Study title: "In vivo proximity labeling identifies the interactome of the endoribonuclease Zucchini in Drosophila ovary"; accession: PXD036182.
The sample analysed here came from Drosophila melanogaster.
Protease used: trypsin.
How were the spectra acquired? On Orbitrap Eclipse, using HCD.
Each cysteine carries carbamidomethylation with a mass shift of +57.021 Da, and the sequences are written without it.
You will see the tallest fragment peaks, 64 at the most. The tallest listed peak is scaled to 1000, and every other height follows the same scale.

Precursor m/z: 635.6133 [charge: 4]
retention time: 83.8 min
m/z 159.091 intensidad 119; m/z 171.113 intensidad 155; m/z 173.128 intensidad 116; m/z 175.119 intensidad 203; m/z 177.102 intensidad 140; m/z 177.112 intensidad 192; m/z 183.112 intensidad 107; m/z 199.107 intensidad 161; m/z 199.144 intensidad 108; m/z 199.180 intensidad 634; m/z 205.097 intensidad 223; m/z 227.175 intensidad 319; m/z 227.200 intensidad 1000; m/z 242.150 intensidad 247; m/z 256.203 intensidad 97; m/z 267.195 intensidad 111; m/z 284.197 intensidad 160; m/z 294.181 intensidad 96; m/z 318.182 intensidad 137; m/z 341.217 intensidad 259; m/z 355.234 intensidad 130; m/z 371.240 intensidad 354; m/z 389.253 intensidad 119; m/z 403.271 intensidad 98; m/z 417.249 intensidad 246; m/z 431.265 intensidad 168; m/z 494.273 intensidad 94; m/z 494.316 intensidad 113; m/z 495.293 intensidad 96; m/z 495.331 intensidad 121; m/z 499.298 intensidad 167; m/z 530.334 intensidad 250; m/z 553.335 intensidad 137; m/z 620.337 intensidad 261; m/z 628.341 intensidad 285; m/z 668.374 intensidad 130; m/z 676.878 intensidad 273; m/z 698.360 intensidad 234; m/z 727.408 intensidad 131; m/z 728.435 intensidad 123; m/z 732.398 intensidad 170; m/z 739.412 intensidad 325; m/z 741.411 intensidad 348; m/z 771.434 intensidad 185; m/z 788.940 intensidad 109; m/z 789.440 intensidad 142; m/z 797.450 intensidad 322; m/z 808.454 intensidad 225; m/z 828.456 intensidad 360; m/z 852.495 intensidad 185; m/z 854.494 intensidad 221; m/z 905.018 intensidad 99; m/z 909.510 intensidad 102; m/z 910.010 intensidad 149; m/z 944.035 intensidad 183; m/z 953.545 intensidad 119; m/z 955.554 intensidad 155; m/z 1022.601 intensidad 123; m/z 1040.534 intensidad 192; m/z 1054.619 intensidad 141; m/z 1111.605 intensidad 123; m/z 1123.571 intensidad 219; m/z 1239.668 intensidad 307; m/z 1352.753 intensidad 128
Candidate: no confident match